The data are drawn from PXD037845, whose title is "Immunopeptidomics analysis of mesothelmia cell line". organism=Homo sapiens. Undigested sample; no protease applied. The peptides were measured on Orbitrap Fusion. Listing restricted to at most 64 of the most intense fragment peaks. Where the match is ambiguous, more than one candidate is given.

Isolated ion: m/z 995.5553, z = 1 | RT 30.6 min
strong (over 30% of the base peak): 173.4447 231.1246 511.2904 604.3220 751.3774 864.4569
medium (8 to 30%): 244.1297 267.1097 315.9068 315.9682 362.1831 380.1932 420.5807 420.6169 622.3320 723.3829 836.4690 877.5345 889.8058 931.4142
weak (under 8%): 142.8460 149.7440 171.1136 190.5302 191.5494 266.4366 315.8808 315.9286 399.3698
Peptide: AVADKHELL
Match confidence: 98%
Elemental formula: C44H74N12O14
Monoisotopic mass: 994.5447 Da
Precursor error: +3.3 ppm
Bonds covered: 5 of 8
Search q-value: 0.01
Measured neutral mass: 994.548 Da
Matched peaks: 511.2904: y4; 171.1136: b2; 622.3320: b6; 751.3774: b7; 864.4569: b8; 604.3220: b6-H2O; 723.3829: a7; 836.4690: a8; 244.1297: DK internal; 267.1097: HE internal; 362.1831: HEL-H2O internal; 380.1932: HEL internal